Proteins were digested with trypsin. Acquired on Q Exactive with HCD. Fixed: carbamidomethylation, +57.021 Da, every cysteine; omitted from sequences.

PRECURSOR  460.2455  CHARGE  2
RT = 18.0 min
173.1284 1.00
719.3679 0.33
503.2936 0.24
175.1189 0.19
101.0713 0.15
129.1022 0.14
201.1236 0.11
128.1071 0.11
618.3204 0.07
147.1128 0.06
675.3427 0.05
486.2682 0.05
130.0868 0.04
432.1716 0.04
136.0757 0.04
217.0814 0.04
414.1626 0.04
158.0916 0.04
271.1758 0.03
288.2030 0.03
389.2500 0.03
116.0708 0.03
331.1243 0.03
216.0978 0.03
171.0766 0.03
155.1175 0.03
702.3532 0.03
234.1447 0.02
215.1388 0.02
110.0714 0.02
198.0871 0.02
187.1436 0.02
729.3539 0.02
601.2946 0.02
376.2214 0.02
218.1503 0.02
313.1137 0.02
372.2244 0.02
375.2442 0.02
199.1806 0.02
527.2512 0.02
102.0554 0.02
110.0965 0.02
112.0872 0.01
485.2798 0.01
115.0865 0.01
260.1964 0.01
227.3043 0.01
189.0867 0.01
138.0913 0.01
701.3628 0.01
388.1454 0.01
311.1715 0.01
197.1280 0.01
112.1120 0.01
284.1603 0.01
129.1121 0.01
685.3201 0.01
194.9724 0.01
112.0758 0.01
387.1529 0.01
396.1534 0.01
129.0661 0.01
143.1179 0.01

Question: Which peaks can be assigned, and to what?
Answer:
175.1189 → y1
288.2030 → y2
389.2500 → y3
503.2936 → y4
618.3204 → y5
719.3679 → y6
201.1236 → b2
158.0916 → y1-NH3
271.1758 → y2-NH3
372.2244 → y3-NH3
485.2798 → y4-H2O
486.2682 → y4-NH3
601.2946 → y5-NH3
701.3628 → y6-H2O
284.1603 → b3-H2O
173.1284 → a2
187.1436 → internal TI-CO
189.0867 → internal TD-CO
197.1280 → internal TI-H2O
198.0871 → internal NT-H2O
215.1388 → internal TI
216.0978 → internal NT
217.0814 → internal TD
313.1137 → internal TDN-H2O
331.1243 → internal TDN
432.1716 → internal TDNT
112.0872 → imm(R-NH3)
129.1121 → imm(R)

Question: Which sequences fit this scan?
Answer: TVTDNTIR
Estimated confidence: high

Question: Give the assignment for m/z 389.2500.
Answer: m/z: 389.2500 | Ion: y3 | Description: the last 3 residues (TIR), charge 1+

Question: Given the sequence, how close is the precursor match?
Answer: We calculate m/z 460.2458, so the error is -0.7 ppm.

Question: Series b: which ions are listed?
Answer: b2.